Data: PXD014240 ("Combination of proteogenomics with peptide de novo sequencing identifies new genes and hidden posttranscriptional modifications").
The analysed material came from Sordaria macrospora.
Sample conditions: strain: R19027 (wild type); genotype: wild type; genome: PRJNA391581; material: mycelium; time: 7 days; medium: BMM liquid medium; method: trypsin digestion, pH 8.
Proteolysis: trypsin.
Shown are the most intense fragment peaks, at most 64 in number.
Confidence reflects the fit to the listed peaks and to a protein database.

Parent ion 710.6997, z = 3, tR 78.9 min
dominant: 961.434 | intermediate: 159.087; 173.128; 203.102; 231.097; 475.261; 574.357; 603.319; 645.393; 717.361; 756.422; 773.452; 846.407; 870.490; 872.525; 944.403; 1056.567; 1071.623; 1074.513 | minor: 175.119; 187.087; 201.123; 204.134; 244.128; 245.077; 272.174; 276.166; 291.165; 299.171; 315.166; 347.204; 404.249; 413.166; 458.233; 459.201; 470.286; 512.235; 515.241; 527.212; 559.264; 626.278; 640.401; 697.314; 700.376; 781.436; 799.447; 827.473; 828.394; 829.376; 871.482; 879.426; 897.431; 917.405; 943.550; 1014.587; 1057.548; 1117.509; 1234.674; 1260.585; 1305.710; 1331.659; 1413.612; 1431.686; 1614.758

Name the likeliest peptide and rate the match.
TEIDKIVAWLDENQQATR [very strong, 99%]

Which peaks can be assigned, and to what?
175.119: y1, 203.102: a2, 231.097: b2, 244.128: int. DK, 245.077: int. DE, 276.166: y2, 347.204: y3, 458.233: y4-NH3, 459.201: b4, 475.261: y4, 603.319: y5, 700.376: b6, 717.361: y6, 781.436: b7-H2O, 799.447: b7, 828.394: y7-H2O, 829.376: y7-NH3, 846.407: y7, 870.490: b8, 944.403: y8-NH3, 961.434: y8, 1056.567: b9, 1074.513: y9, 1260.585: y10
Looks chimeric with: SINPDEAVAYGAAVQAGILSGK, charge 3, m/z 711.04; its peaks: 201.123: b2, 204.134: y2, 291.165: y3, 315.166: b3, 404.249: y4, 574.357: y6, 645.393: y7, 773.452: y8, 897.431: b9, 943.550: y10, 1014.587: y11, 1117.509: b11, 1234.674: y13, 1305.710: y14